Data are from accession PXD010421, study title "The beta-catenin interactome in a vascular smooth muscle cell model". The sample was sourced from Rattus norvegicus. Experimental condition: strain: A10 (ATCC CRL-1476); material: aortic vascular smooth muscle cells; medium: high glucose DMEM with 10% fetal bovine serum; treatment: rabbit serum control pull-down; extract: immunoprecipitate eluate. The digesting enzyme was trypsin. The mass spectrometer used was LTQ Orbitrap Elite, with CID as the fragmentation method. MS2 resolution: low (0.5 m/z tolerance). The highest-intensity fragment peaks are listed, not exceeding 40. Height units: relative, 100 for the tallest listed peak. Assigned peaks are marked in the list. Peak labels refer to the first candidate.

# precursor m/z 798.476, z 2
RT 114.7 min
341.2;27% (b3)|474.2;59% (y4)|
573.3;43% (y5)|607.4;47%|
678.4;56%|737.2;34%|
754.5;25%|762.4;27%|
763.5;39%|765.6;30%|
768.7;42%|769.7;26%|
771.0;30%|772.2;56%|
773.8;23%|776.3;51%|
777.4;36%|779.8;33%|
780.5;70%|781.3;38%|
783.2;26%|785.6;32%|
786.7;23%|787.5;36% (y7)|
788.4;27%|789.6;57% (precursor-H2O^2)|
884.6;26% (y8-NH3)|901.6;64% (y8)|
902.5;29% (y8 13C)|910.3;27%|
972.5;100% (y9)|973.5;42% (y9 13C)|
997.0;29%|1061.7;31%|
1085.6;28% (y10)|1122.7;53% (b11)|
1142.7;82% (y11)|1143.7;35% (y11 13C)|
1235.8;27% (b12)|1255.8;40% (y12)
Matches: {"[Carbamidomethyl]-LGLLGLANTLVIEGR": 0.45}
Measured neutral mass: 1594.937 Da